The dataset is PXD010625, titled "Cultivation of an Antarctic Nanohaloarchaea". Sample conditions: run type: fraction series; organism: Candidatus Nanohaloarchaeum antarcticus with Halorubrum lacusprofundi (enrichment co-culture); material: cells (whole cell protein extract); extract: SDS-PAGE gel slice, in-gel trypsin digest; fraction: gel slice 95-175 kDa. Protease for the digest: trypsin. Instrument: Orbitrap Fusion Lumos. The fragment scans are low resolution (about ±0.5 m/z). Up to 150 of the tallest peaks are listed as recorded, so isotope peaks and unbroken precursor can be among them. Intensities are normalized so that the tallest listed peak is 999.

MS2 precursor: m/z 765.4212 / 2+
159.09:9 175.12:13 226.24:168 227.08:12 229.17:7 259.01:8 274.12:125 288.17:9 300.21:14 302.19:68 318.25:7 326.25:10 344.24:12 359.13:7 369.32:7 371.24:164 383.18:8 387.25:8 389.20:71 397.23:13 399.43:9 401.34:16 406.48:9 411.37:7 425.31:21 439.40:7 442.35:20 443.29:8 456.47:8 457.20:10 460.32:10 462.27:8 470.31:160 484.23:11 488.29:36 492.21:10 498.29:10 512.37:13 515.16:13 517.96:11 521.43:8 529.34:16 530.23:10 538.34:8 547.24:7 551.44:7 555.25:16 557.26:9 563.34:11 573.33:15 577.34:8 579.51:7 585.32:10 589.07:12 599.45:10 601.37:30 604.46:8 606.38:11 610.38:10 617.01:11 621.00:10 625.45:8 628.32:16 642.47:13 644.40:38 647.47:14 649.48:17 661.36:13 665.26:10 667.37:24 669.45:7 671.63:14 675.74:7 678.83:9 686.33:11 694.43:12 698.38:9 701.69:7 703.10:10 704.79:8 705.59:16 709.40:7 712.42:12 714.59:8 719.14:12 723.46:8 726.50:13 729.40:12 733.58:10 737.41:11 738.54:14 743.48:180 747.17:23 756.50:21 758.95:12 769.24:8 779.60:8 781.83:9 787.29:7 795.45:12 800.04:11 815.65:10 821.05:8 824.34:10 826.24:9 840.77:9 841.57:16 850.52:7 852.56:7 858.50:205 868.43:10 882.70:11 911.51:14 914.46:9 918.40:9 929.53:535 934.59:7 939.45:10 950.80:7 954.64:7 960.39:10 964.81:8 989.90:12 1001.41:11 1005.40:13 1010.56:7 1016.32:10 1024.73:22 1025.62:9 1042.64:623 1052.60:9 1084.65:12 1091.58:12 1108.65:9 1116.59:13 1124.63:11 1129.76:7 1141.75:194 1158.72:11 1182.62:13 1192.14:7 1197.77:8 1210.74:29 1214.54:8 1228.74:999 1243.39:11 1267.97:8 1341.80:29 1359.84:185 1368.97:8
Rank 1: [+57.0215]-LMSVIADVNELIR (likely) / LM[+57.0215]SVIADVNELIR (unlikely)
Precursor neutral mass: 1528.828 Da
What each peak is (top candidate): a2 (274.12) | b2 (302.19) | b3-18 (371.24) | b3 (389.20) | b4-18 (470.31) | b4 (488.29) | b5 (601.37) | y5 (644.40) | y6 (743.48) | p-18^2 (756.50) | y7 (858.50) | y8 (929.53) | y9-18 (1024.73) | y9-18 M+1 (1025.62) | y9 (1042.64) | y10 (1141.75) | y11-18 (1210.74) | y11 (1228.74) | y12-18 (1341.80) | y12 (1359.84)